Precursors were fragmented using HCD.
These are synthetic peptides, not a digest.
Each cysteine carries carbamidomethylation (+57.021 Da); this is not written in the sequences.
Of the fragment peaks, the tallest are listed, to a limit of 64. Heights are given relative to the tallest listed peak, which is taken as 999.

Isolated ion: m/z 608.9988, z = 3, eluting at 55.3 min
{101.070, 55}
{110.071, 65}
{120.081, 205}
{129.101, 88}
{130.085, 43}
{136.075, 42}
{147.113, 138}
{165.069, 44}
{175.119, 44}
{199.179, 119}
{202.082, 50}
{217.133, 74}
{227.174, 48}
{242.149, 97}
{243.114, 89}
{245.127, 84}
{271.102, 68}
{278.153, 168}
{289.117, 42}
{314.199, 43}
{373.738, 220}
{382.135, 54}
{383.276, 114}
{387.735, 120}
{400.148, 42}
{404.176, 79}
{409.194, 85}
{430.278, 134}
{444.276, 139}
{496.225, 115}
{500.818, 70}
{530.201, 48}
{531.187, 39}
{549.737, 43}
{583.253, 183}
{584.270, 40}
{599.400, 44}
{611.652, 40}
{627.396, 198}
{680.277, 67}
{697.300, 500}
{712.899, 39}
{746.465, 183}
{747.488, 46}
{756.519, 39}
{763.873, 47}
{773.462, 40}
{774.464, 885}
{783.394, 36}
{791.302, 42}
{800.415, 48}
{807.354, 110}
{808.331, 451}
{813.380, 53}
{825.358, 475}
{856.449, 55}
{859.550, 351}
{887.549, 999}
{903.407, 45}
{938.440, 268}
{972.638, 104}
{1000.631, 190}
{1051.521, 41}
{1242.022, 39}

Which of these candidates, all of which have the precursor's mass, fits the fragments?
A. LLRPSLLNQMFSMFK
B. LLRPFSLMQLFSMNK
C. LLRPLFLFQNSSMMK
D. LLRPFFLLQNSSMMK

Candidate D, LLRPFFLLQNSSMMK. The b and y ion matches total 4 for A, 6 for B, 12 for C and 20 for D.

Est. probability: 99%
Matched peaks: {"101.070": "imm(Q)", "120.081": "imm(F)", "129.101": "y1-18", "130.085": "y1-17", "147.113": "y1", "199.179": "a2", "202.082": "internal-NS", "217.133": "internal-PF-28", "227.174": "b2", "242.149": "internal-LQ", "245.127": "internal-PF", "278.153": "y2", "314.199": "b5^2", "383.276": "b3", "387.735": "b6^2", "404.176": "y7-18^2", "409.194": "y3", "444.276": "b7^2", "496.225": "y4", "500.818": "b8^2", "583.253": "y5", "599.400": "a5", "627.396": "b5", "680.277": "y6-17", "697.300": "y6", "746.465": "a6", "774.464": "b6", "807.354": "y7-18", "808.331": "y7-17", "825.358": "y7", "856.449": "y14^2", "859.550": "a7", "887.549": "b7", "938.440": "y8", "972.638": "a8", "1000.631": "b8", "1051.521": "y9"}